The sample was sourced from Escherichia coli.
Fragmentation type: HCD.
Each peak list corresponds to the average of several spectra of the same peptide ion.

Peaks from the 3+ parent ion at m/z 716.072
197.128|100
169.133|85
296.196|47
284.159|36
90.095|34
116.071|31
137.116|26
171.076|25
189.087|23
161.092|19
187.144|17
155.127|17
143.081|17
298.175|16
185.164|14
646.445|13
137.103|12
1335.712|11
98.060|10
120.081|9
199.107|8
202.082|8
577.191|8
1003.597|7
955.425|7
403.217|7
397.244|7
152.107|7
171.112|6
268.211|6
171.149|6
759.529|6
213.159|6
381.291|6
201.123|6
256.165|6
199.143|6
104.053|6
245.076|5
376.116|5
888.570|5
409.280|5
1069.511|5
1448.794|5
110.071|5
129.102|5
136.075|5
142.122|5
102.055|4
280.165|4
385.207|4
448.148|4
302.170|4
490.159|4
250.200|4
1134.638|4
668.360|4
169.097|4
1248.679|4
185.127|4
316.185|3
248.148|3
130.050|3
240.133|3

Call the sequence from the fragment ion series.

The precursor ion at m/z 716.072 carries charge 3+, so its neutral mass is 2145.194 Da.

y series from the C-terminal end, starting value H2O + H+ (19.018):
y1 155.127: +136.109 = K(+8.01)
y2 268.211: +113.084 = L/I
y3 381.291: +113.080 = L/I
y5 646.445: +265.154 = perhaps H + K (order unknown)
y6 759.529: +113.084 = L/I
y7 888.570: +129.041 = E
y8 1003.597: +115.027 = D
y9 1134.638: +131.041 = M
y10 1248.679: +114.041 = N
y11 1335.712: +87.033 = S
y12 1448.794: +113.082 = L/I
MH+ exceeds the last y ion by 697.41, corresponding to an unread stretch

Reading from the N-terminal end, the b series starts at a proton (1.007):
b2 189.087: +188.080 = perhaps G + M, or S + T (order unknown)
b3 302.170: +113.083 = L/I
b4 403.217: +101.047 = T

Joining the ladders at b 403.217 and y 1448.794: 295.20 = an unread stretch

So far the sequence reads (188.080 Da)LT(295.20 Da)LSNMDEL(265.154 Da)LLK(+8), with masses in place of the unread parts. Each L may be isoleucine.

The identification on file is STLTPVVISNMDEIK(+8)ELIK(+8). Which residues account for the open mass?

The gap of 188.080 is ST, calculated 188.080.
The gap of 295.20 is PVV, calculated 295.190.
The gap of 265.154 is K(+8)E, calculated 265.152.
Calculated mass 2145.194 Da; observed 2145.194 Da.

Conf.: 0.99
Interpreted peaks:
int. PVV	296.196
b3-H2O	284.159
y1-H2O	137.116
b2-H2O	171.076
b2	189.087
a2	161.092
y1	155.127
int. TPV	298.175
y5	646.445
y11	1335.712
y8	1003.597
b4	403.217
int. TPVV	397.244
y2	268.211
y6	759.529
y3	381.291
imm(M)	104.053
int. MDE	376.116
y7	888.570
int. PVVI	409.280
y12	1448.794
imm(E)	102.055
int. TPV-H2O	280.165
b4-H2O	385.207
int. SNMD	448.148
b3	302.170
int. NMDE	490.159
y2-H2O	250.200
y9	1134.638
y11++	668.360
y10	1248.679
int. TLT	316.185